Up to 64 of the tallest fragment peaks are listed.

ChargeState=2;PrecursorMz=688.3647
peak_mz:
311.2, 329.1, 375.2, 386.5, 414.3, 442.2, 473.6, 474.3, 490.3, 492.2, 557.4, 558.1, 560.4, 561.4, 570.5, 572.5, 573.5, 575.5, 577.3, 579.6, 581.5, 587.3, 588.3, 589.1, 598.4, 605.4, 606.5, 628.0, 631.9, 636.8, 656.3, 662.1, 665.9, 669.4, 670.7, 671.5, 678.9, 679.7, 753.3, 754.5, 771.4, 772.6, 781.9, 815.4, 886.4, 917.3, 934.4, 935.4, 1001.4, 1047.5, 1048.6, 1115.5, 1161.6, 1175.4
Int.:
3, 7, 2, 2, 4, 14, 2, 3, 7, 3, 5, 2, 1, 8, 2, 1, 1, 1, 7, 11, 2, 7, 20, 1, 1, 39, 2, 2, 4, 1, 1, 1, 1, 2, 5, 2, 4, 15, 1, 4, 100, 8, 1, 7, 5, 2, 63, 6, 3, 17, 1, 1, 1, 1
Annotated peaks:
| m/z | ion |
|---|---|
| 375.2 | y3 +NNK |
| 490.3 | y4 +D |
| 561.4 | y5 +A |
| 771.4 | y7 +PI |
| 934.4 | y8 +Y |
| 1047.5 | y9 +I |
| 631.9 | y11²⁺ +SQ |
| 329.1 | b3 +LSQ |
| 442.2 | b4 +I |
| 605.4 | b5 +Y |
| 815.4 | b7 +PI |
| 886.4 | b8 +A |
| 1001.4 | b9 +D |
| 754.5 | y7-NH3 |
| 917.3 | y8-NH3 |
| 579.6 | y10-H2O²⁺ |
| 311.2 | b3-H2O |
| 587.3 | b5-H2O |
| 588.3 | b5-NH3 |
| 414.3 | a4 |
| 577.3 | a5 |
| 679.7 | parent-H2O²⁺ |
| 606.5 | b5 iso1 |
| 772.6 | y7 iso1 |
| 935.4 | y8 iso1 |
| 1048.6 | y9 iso1 |
Suggested sequence: LSQIYPIADNNK [0.99]
Formula: C61H98N16O20
Matched intensity: 87%
Bonds covered: 7 of 11
Order not fixed by the main ion series: S2-Q3, P6-I7, N10-K12

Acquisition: The study covers Bathymodiolus thermophilus and Bathymodiolus azoricus. Conditions of this sample: material: gill tissue. Digestion protease: trypsin. Low-resolution MS/MS; allow 0.5 m/z on fragment masses.